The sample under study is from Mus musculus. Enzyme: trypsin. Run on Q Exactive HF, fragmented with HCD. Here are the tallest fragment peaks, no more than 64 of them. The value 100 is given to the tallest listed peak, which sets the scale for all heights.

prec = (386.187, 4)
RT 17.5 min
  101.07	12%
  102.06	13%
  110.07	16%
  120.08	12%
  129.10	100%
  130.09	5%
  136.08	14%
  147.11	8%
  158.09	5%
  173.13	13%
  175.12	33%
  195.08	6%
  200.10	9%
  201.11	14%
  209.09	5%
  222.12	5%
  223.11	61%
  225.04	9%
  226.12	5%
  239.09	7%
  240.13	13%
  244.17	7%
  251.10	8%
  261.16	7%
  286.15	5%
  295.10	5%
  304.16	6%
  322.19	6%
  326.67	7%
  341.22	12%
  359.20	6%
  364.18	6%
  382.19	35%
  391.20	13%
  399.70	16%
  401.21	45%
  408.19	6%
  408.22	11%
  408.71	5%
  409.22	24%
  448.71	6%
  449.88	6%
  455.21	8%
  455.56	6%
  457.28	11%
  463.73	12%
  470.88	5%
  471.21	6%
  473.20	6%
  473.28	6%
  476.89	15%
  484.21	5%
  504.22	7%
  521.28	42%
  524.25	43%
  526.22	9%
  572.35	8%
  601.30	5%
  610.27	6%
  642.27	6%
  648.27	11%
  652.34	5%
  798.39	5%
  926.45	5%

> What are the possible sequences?
* LKQM(ox)EDEKN(deam)SFR [99%]

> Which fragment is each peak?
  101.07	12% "imm(Q)"
  102.06	13% "imm(E)"
  110.07	16% "?"
  120.08	12% "imm(F)"
  129.10	100% "?"
  130.09	5% "?"
  136.08	14% "?"
  147.11	8% "?"
  158.09	5% "y1-NH3+"
  173.13	13% "?"
  175.12	33% "y1+"
  195.08	6% "?"
  200.10	9% "?"
  201.11	14% "?"
  209.09	5% "?"
  222.12	5% "?"
  223.11	61% "?"
  225.04	9% "?"
  226.12	5% "?"
  239.09	7% "?"
  240.13	13% "?"
  244.17	7% "?"
  251.10	8% "?"
  261.16	7% "?"
  286.15	5% "?"
  295.10	5% "?"
  304.16	6% "?"
  322.19	6% "y2+"
  326.67	7% "y5++"
  341.22	12% "?"
  359.20	6% "?"
  364.18	6% "?"
  382.19	35% "y6-H2O++"
  391.20	13% "y6++"
  399.70	16% "?"
  401.21	45% "?"
  408.19	6% "?"
  408.22	11% "?"
  408.71	5% "?"
  409.22	24% "y3+"
  448.71	6% "y7++"
  449.88	6% "?"
  455.21	8% "?"
  455.56	6% "?"
  457.28	11% "?"
  463.73	12% "?"
  470.88	5% "?"
  471.21	6% "?"
  473.20	6% "?"
  473.28	6% "?"
  476.89	15% "y11+++"
  484.21	5% "?"
  504.22	7% "y8-H2O++"
  521.28	42% "?"
  524.25	43% "y4+"
  526.22	9% "?"
  572.35	8% "?"
  601.30	5% "?"
  610.27	6% "?"
  642.27	6% "y10-NH3++"
  648.27	11% "?"
  652.34	5% "y5+"
  798.39	5% "?"
  926.45	5% "?"

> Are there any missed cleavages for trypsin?
Cleavage did not occur after K2 and K8; the total is 2.

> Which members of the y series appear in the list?
y1, y2, y3, y4, y5, y6, y7 and y11.

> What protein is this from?
Myosin-9 (Myh9, Q8VDD5), residues 1331 to 1342.